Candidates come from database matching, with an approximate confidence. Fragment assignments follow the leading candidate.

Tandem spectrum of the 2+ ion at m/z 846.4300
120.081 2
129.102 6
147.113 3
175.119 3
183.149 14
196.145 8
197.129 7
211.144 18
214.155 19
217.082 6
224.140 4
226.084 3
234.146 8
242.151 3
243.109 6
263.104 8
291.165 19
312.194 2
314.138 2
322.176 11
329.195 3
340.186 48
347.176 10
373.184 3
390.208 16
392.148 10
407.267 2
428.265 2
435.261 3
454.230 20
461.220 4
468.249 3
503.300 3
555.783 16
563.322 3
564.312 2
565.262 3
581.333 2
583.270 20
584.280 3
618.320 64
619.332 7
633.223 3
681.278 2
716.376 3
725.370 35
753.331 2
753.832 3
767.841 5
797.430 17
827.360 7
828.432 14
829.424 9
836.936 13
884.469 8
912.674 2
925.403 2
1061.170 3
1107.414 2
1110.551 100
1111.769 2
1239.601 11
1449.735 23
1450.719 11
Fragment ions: 175.12 y1 +R | 329.20 y3 +GP | 428.27 y4 +V | 797.43 y8 | 884.47 y9 +S | 1110.55 y11 +PE | 555.78 y11 2+ | 1239.60 y12 +E | 1449.74 y14 +PL | 725.37 y14 2+ | 242.15 b2 +QL | 581.33 b5 +PLE | 390.21 y8-H2O 2+ | 716.38 y14-H2O 2+ | 224.14 b2-H2O | 322.18 b3-NH3 | 435.26 b4-NH3 | 563.32 b5-H2O | 564.31 b5-NH3 | 214.16 a2 | 836.94 p-H2O 2+ | 183.15 internal LP-CO | 211.14 internal LP | 217.08 internal ES | 314.14 internal PES | 340.19 internal PLE
Possible identities:
- QLPLEPESPSGQVGPR with an M+1 precursor (prob. 90%)
PTMs: none
Calculated monoisotopic mass: 1689.8686 Da
Intensity explained: 57%
Bonds covered: 8 of 15
Taxon: Homo sapiens
Measured neutral mass: 1690.845 Da (M+1 peak)

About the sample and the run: This sample is of Homo sapiens origin. Proteolytic enzyme: trypsin. Precursors were fragmented using HCD.